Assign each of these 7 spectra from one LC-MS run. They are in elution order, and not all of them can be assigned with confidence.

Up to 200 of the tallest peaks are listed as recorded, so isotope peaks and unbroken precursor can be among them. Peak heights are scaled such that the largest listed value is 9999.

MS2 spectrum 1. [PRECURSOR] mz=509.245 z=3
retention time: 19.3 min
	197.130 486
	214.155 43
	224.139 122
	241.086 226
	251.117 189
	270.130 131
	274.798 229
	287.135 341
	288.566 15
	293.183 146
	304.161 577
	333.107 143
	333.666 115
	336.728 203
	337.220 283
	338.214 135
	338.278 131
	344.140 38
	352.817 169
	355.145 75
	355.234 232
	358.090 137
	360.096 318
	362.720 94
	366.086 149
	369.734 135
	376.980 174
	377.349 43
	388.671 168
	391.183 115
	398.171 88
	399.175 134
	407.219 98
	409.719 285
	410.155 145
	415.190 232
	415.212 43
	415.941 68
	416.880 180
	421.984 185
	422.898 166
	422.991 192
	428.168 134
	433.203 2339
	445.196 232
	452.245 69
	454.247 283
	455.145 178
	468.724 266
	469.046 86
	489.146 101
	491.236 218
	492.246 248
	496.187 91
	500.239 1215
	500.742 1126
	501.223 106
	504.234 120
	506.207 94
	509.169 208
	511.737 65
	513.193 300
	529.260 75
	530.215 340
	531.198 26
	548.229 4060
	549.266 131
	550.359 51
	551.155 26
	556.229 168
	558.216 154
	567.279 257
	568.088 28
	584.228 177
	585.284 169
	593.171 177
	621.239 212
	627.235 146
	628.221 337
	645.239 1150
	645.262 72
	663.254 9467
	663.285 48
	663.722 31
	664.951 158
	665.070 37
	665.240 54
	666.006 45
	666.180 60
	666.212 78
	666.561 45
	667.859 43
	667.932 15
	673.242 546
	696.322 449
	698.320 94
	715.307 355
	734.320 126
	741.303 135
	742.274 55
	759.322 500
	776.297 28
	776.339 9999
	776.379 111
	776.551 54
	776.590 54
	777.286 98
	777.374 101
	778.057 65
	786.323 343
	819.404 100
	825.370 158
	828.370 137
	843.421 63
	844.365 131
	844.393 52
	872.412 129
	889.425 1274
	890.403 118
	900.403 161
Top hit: unknown

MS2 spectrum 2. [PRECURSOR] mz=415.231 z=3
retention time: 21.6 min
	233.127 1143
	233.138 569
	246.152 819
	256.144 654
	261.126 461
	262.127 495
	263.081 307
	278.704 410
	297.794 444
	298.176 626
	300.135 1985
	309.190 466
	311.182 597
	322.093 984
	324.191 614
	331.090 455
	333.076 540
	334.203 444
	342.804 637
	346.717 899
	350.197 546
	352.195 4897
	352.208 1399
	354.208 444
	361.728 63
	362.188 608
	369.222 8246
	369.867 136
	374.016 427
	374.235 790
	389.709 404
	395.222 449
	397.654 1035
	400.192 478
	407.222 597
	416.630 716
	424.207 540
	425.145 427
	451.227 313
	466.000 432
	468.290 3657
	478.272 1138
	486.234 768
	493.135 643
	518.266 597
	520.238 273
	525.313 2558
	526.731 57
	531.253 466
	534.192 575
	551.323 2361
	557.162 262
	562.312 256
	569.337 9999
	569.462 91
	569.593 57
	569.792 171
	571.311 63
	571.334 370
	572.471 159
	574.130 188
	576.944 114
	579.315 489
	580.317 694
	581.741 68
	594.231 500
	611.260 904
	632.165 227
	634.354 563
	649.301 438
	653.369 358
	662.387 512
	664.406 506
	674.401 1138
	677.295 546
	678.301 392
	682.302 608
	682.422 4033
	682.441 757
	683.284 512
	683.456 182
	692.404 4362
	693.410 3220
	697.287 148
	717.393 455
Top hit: unidentified

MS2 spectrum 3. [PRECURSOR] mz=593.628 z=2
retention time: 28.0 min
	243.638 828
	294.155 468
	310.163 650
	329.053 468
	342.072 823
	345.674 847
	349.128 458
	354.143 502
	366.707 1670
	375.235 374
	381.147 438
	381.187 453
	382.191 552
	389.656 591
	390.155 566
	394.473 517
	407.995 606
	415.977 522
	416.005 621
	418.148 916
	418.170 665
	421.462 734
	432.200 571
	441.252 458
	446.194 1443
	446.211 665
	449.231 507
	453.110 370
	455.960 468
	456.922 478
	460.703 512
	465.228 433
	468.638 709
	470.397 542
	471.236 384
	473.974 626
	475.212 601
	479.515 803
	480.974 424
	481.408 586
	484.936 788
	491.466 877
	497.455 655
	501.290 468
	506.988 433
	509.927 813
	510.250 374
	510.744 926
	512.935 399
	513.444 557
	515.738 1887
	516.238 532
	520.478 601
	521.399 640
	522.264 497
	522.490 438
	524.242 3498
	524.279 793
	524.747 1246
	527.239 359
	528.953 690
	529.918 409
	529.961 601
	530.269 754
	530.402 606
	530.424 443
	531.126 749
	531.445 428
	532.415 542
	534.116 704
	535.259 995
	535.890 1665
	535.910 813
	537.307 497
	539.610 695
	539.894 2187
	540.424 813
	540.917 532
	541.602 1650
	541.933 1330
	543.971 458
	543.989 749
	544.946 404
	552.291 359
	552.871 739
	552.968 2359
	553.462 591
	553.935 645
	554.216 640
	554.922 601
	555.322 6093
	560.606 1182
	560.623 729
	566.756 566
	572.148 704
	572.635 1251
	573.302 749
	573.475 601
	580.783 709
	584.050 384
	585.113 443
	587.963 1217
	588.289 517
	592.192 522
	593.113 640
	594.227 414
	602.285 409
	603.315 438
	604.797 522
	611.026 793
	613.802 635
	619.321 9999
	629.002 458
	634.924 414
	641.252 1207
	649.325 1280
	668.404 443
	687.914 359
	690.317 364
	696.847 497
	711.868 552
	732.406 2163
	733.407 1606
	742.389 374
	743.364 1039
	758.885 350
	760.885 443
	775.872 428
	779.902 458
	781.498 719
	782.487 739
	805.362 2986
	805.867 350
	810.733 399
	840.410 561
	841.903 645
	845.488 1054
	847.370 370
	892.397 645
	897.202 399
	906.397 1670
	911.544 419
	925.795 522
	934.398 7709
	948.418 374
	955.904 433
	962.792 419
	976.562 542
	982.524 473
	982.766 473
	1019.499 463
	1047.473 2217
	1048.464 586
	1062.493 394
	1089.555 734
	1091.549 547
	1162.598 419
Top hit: no peptide assigned

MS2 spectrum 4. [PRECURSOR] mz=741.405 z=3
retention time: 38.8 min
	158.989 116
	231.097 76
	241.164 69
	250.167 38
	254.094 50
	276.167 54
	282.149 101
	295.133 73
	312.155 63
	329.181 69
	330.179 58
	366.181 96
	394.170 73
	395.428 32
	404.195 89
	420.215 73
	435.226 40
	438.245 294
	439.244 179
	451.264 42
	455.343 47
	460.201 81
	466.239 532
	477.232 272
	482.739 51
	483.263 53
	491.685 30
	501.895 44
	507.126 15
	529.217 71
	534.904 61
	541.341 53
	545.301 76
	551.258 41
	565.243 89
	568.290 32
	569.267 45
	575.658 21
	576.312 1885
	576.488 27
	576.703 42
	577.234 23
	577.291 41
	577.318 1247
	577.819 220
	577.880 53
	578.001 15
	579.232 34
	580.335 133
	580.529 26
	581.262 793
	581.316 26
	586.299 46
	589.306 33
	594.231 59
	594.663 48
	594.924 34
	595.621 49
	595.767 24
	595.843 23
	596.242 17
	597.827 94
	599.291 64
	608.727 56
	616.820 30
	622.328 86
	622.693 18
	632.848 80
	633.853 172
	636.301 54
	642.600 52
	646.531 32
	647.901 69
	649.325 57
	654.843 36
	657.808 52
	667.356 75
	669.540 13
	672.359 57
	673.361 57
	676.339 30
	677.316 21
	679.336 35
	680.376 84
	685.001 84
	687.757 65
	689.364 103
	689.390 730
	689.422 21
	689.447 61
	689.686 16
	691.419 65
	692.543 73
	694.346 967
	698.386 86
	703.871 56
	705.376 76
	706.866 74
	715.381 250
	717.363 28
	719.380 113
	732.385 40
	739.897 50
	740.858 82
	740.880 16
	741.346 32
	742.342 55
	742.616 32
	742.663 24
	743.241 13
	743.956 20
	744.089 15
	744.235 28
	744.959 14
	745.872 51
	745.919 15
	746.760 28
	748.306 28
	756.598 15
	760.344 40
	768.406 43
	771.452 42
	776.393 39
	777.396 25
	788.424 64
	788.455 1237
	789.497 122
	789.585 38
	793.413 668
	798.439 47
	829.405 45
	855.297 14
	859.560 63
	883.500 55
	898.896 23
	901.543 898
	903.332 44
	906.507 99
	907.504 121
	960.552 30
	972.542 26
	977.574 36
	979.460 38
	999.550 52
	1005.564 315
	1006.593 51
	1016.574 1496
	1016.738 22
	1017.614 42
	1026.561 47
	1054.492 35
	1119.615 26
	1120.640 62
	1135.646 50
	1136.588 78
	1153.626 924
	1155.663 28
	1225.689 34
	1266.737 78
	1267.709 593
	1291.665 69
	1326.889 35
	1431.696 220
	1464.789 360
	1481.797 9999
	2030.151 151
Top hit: unassigned

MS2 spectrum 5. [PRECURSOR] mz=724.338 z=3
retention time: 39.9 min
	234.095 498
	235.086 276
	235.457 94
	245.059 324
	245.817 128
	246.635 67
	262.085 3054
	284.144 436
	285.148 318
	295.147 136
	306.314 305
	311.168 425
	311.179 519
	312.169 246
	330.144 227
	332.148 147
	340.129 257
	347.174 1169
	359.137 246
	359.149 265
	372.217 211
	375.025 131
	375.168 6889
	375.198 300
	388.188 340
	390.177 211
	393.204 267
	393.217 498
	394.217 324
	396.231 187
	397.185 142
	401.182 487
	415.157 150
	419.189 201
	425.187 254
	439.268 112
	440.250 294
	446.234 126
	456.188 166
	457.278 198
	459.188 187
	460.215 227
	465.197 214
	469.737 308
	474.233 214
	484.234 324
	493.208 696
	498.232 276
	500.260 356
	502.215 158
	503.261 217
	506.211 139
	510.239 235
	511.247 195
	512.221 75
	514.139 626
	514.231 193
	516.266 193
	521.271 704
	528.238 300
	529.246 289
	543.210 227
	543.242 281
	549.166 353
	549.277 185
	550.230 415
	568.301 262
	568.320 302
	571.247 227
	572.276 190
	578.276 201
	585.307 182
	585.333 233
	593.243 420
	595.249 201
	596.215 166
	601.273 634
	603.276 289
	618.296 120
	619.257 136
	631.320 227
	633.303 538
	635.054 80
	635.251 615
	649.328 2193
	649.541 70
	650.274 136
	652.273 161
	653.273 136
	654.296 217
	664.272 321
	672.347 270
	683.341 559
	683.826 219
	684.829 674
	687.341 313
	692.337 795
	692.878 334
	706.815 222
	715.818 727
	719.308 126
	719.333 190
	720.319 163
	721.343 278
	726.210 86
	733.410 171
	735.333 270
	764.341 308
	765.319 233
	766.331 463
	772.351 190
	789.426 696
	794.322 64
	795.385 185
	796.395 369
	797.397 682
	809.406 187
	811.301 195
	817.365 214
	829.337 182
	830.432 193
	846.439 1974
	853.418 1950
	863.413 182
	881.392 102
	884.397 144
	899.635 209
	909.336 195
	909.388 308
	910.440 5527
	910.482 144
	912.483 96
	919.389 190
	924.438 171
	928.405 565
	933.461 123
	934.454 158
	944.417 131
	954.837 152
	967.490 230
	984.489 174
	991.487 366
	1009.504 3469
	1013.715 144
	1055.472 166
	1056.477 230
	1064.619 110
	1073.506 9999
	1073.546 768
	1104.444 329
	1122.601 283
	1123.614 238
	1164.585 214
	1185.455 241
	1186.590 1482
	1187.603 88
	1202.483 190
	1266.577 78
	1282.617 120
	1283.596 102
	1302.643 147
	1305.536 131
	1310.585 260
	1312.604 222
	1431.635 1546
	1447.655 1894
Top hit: unknown
Several fragments fit a peptide of similar m/z: M[+15.9949]NIYGGFQQM[+15.9949]VK/2 at m/z 724.34, with b2 = 262.09 | b3 = 375.17 | y3 = 393.22 | b6 = 652.27 | y7 = 853.42 | y8 = 910.44 | y9 = 1073.51 | y10 = 1186.59

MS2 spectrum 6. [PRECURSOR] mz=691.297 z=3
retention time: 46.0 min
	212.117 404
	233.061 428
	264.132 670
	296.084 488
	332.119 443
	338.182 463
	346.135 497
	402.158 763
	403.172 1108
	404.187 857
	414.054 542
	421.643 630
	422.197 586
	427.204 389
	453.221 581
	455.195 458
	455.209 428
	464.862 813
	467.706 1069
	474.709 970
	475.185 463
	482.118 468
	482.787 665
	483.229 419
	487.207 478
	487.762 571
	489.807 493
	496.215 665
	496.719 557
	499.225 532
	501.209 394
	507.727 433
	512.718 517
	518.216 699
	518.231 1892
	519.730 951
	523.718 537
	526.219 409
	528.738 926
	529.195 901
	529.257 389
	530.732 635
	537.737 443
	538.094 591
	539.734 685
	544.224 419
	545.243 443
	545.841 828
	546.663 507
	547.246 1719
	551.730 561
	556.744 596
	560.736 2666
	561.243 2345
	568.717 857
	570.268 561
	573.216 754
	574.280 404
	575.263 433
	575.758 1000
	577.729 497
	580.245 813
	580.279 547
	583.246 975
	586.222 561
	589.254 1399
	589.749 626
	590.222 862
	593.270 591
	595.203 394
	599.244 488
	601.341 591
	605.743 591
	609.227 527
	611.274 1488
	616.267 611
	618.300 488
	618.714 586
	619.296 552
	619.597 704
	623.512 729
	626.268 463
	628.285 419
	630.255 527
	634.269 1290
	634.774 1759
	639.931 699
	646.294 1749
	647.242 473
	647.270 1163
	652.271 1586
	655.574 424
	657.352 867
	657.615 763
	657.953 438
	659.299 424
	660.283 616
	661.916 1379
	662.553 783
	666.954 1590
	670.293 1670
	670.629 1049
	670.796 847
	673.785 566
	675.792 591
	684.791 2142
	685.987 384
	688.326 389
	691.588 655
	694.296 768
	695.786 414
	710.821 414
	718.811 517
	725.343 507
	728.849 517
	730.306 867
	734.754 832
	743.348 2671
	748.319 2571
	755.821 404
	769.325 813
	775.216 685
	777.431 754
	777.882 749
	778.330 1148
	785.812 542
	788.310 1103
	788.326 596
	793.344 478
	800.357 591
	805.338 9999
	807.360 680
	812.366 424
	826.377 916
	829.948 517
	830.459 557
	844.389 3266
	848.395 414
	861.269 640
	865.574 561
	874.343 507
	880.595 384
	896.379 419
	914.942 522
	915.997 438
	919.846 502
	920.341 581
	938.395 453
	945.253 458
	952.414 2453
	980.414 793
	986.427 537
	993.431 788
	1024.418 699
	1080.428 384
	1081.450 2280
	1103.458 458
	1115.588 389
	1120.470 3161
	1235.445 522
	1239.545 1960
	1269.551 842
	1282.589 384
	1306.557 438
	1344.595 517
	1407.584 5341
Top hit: no confident match

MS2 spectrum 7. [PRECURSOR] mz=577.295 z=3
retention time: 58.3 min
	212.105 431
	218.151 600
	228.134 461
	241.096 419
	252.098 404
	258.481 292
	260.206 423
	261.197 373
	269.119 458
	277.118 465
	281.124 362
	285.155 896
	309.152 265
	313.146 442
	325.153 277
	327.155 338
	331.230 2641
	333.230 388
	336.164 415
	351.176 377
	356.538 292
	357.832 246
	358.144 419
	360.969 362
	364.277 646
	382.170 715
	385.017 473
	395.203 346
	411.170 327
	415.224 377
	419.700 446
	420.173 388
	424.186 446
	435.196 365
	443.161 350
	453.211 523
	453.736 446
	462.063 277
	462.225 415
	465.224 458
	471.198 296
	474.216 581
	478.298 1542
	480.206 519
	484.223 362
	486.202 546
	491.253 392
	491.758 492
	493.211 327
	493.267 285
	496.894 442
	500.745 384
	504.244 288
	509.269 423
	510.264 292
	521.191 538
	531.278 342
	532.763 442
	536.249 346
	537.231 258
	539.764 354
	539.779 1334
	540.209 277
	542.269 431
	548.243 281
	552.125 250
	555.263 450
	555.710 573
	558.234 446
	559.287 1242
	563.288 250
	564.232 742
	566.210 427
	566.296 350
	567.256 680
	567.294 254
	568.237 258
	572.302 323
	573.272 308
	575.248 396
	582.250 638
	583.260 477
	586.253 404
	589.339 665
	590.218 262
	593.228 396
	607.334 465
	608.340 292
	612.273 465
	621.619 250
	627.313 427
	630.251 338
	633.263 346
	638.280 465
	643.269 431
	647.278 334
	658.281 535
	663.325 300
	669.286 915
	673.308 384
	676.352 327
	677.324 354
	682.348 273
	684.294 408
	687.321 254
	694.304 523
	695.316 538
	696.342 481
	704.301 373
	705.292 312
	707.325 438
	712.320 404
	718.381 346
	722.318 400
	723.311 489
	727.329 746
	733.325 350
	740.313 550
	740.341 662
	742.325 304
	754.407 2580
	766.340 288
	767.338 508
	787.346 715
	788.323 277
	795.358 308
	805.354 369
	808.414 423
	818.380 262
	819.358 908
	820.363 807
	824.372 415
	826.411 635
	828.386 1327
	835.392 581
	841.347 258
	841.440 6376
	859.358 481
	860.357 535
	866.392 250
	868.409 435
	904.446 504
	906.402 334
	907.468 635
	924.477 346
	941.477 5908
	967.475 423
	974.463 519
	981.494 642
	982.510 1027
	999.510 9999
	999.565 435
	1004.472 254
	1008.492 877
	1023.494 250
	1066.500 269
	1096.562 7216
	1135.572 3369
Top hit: unknown

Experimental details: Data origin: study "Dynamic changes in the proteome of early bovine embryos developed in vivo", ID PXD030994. Source species: Bos taurus. Sample details: strain: Holstein (donor dams); material: pooled embryos; setting: developed in vivo; time: 8-12 cell stage. Enzyme: trypsin. Acquired on timsTOF Pro.